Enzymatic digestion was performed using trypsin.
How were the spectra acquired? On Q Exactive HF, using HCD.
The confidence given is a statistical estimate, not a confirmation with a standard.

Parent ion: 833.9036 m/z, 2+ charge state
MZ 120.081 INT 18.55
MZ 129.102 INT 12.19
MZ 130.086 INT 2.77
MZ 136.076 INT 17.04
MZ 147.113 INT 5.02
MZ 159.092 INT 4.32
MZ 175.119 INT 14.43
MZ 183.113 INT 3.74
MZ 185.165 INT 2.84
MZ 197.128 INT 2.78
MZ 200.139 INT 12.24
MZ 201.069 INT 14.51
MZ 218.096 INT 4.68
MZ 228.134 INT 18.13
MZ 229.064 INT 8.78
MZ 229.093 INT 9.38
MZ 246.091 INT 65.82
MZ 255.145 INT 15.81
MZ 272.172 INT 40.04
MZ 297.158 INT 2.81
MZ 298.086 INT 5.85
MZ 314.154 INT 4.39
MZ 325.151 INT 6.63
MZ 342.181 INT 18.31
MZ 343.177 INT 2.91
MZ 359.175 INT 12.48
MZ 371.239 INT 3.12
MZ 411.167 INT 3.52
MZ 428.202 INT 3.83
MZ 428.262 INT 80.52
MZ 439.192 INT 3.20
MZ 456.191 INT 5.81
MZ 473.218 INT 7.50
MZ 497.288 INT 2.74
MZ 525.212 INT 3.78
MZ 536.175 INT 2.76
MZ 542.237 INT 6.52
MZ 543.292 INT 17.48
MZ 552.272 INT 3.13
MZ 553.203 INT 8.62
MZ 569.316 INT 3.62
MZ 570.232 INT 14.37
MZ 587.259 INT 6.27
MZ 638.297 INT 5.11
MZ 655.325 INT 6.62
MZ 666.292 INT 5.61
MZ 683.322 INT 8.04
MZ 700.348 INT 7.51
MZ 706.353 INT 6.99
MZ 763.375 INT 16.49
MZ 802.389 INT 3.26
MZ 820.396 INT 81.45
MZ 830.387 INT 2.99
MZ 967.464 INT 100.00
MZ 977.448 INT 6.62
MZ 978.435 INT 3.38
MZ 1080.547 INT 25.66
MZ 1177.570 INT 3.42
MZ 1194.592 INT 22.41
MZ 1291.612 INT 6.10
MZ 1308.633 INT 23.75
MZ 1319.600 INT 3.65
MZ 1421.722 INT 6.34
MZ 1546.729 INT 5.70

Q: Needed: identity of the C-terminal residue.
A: Residue: arginine (R).

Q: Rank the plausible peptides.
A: MNLNNLFGGYN[Deamidated]GVPR
Assignment confidence: 99%

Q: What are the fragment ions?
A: y1 (175.12), y2 (272.17), y3 (371.24), y4 (428.26), y5 (543.29), y6 (706.35), y7 (763.38), y8 (820.40), y9 (967.46), y10 (1080.55), y11 (1194.59), y12 (1308.63), y13 (1421.72), b2 (246.09), b3 (359.18), b4 (473.22), b5 (587.26), b6 (700.35), y2-17 (255.15), y11-17 (1177.57), y12-17 (1291.61), b2-17 (229.06), b4-17 (456.19), b5-17 (570.23), b6-17 (683.32), b7-17 (830.39), a2 (218.10), int. VP (197.13), int. NL-28 (200.14), int. NL (228.13), int. NN (229.09), int. NLN (342.18), immonium F (120.08), immonium Y (136.08)